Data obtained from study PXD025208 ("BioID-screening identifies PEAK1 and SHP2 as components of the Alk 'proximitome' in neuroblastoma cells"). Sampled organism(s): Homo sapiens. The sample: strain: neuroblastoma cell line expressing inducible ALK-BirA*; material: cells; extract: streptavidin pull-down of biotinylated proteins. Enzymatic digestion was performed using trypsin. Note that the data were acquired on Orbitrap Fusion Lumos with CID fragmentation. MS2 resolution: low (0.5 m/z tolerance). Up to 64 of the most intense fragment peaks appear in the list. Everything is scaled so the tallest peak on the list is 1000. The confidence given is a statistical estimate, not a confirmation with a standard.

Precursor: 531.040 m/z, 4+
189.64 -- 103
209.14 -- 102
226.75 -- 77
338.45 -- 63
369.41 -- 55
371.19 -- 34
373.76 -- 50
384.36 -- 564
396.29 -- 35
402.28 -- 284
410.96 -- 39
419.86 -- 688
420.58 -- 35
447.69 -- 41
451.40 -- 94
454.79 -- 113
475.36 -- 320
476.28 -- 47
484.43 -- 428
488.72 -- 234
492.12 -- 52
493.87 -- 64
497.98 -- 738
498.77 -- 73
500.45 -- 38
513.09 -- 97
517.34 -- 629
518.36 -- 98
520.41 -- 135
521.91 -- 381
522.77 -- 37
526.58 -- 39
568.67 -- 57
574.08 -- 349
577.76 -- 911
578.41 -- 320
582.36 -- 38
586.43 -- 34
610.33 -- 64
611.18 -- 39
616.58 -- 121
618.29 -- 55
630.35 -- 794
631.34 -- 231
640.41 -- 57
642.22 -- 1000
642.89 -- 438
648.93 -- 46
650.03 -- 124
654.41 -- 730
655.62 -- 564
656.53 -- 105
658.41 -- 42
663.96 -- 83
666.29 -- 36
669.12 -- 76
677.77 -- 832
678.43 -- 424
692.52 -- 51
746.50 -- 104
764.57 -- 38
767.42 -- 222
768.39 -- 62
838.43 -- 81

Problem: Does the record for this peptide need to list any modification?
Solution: Modified: yes (a TMTpro tag on the N-terminus and a TMTpro tag on K1).

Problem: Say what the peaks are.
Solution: {"402.28": "y3 +QVR", "517.34": "y4 +D", "630.35": "y5 +I", "767.42": "y6 +H", "384.36": "y6++", "838.43": "y7 +A", "419.86": "y7++", "484.43": "y8++ +E", "454.79": "b3++ +(+304.21)-K(+304.21)GN", "520.41": "b4++ +M", "577.76": "b5++ +D", "642.22": "b6++ +E", "677.77": "b7++ +A", "746.50": "b8++ +H", "497.98": "b8+++", "574.08": "b10+++ +ID", "650.03": "b12+++ +QV", "518.36": "y4 isotope", "631.34": "y5 isotope", "768.39": "y6 isotope"}

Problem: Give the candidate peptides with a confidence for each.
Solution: (+304.21)-K(+304.21)GNMDEAHIDQVR [99%]

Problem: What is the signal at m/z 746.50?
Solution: You are looking at b8++ at m/z 746.50, which corresponds to the first 8 residues (KGNMDEAH), charge 2+.

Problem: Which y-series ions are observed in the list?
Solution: y3, y4, y5, y6, y7 and y8.

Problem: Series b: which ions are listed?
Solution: b3, b4, b5, b6, b7, b8, b10 and b12.